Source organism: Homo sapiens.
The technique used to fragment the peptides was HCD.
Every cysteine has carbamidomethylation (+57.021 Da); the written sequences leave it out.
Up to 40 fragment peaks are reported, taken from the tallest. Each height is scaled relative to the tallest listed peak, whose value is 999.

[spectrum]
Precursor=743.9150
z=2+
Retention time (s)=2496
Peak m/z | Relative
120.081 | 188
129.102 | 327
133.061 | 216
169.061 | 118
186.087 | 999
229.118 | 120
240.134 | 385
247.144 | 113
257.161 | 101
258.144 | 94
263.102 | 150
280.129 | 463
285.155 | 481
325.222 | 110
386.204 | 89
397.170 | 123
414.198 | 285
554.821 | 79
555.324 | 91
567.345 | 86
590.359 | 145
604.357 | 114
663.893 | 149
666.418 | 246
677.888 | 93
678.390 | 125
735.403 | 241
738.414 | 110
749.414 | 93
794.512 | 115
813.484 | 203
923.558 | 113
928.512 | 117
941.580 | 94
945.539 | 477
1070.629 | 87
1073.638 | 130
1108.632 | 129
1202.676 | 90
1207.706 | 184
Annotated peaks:
  133.061 y1
  280.129 y2
  749.414 y6
  945.539 y8
  1073.638 y9
  1202.676 y10
  186.087 b2
  285.155 b3
  414.198 b4
  738.414 b7
  1108.632 b10
  554.821 b10++
  1207.706 b11
  604.357 b11++
  677.888 b12++
  263.102 y2-NH3
  928.512 y8-NH3
  169.061 b2-NH3
  397.170 b4-NH3
  257.161 a3
  386.204 a4
  735.403 precursor-NH3++
  229.118 int(VE)
  240.134 int(EK-H2O)
  247.144 int(VF)
  258.144 int(EK)
  325.222 int(KPV)
  567.345 int(PVKLE)
  666.418 int(PVKLEV)
  120.081 F immonium
  555.324 b10++ isotope
  678.390 b12++ isotope
ID: ANVEKPVKLEVFN [very strong]
Modified residues: none | Chemical formula: C68H111N17O20 | Theoretical neutral mass: 1485.8191 Da | Precursor error: -2.5 ppm | Bonds covered: 8 of 12 | Organism: Homo sapiens